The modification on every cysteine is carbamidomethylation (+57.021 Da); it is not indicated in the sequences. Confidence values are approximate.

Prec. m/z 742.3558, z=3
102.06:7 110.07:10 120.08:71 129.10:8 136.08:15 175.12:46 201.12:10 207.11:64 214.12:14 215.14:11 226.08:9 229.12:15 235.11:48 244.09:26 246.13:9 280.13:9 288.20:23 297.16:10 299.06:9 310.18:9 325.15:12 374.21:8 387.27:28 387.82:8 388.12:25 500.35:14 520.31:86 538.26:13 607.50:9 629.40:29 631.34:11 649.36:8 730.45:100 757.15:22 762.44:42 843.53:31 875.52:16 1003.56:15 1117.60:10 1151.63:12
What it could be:
#1 ENVNVEEM[+15.9949]FNCITELVLR	99%
Mods: oxidation on M8
Chemical formula: C94H153N25O33S2
Error: -2.2 ppm
Residues whose order the peaks leave open: E1-N2, V3-F9
Fragment annotation: 175.12 -> y1 | 288.20 -> y2 | 387.27 -> y3 | 500.35 -> y4 | 629.40 -> y5 | 730.45 -> y6 | 843.53 -> y7 | 1003.56 -> y8 | 1117.60 -> y9 | 244.09 -> b2 | 226.08 -> b2-18 | 325.15 -> b3-18 | 538.26 -> b5-18 | 102.06 -> a1 | 201.12 -> VE-28 internal | 214.12 -> NV internal | 215.14 -> IT internal | 229.12 -> VE internal | 120.08 -> F immonium

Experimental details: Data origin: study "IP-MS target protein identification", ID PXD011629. The sample: material: SDS-PAGE gel band of immunoprecipitate; treatment: immunoprecipitation with monoclonal antibody; extract: antibody pull-down, in-gel digest. Protease: trypsin. Fragmentation = HCD.